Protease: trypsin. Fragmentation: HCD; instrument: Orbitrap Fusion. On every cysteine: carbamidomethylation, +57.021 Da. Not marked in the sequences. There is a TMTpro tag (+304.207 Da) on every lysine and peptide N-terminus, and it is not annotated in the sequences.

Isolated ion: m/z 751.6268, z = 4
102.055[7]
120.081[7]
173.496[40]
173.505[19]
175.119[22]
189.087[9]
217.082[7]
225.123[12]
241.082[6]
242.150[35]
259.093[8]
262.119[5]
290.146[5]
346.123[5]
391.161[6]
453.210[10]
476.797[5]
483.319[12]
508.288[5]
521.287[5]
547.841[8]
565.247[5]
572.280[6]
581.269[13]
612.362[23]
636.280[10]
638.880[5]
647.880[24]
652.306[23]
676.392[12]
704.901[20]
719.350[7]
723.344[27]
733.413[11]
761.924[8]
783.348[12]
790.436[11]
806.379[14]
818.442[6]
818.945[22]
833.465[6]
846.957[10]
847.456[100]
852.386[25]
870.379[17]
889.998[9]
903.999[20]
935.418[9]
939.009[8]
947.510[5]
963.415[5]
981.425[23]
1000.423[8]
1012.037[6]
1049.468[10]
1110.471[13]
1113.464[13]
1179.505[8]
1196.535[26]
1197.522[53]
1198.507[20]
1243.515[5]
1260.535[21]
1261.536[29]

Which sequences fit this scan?
VEKEEAGGGGGGGISEEEAAQYDR [high, 99%]

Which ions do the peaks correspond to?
[(102.06, "imm. E"), (175.12, "y1"), (189.09, "int SE-CO"), (217.08, "int SE"), (241.08, "int EE-H2O"), (259.09, "int EE"), (290.15, "y2"), (346.12, "int SEE"), (453.21, "y3"), (483.32, "b3++"), (547.84, "b4++"), (581.27, "y4"), (612.36, "b5++"), (638.88, "b6-H2O++"), (647.88, "b6++"), (652.31, "y5"), (676.39, "b7++"), (704.90, "b8++"), (723.34, "y6"), (733.41, "b9++"), (761.92, "b10++"), (790.44, "b11++"), (818.95, "b12++"), (847.46, "b13++"), (852.39, "y7"), (904.00, "b14++"), (939.01, "b15-NH3++"), (947.51, "b15++"), (963.42, "y8-H2O"), (981.43, "y8"), (1012.04, "b16++"), (1110.47, "y9"), (1179.51, "y10-H2O")]

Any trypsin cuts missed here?
Cleavage did not occur after K3; the total is 1.

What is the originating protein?
SUMO-activating enzyme subunit 1 (Sae1, Q9R1T2), residues 2 to 25.

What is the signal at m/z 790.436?
m/z 790.436 is labelled b11++, which refers to the first 11 residues (VEKEEAGGGGG), charge 2+.